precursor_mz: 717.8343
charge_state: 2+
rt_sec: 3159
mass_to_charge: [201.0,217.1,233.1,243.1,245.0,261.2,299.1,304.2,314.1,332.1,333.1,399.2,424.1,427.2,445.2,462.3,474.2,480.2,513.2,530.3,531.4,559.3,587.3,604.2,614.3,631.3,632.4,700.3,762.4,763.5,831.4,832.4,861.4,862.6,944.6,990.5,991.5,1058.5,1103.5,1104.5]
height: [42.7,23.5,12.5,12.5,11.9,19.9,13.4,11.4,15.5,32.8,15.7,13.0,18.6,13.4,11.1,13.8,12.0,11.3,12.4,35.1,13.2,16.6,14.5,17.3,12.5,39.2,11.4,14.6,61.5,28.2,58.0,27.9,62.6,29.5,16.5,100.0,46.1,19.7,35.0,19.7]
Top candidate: EAMIEVMTPEER
Confidence: 0.99
Modifications: none; Precursor error: +0.7 ppm; Cleavages seen: 8 of 11; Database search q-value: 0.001; Precursor neutral mass: 1433.654 Da; Order not shown by the fragments: E1-A2, P9-E10, E11-R12
Labelled peaks: y8 (990.5), y7 (861.4), y6 (762.4), y8 isotope (991.5), b2 (201.0), y5 (631.3), y4 (530.3), y9 (1103.5), b3 (332.1), y6 isotope (763.5), y9 isotope (1104.5), b3-18 (314.1), b4-18 (427.2), y4 isotope (531.4), y5-17 (614.3), y4-17 (513.2), y5 isotope (632.4), y2 (304.2), b4 (445.2)

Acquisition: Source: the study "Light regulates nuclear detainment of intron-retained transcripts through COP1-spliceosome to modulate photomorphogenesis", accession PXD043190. Material from Arabidopsis thaliana was analysed. Sample conditions: genotype: DCS6 overexpression (YFP tag); treatment: immunoprecipitation bait DCS6 (YFP tag). Proteolysis was carried out with trypsin. Acquisition details: instrument Orbitrap Fusion, fragmentation HCD. The fragment scans are low resolution (about ±0.5 m/z).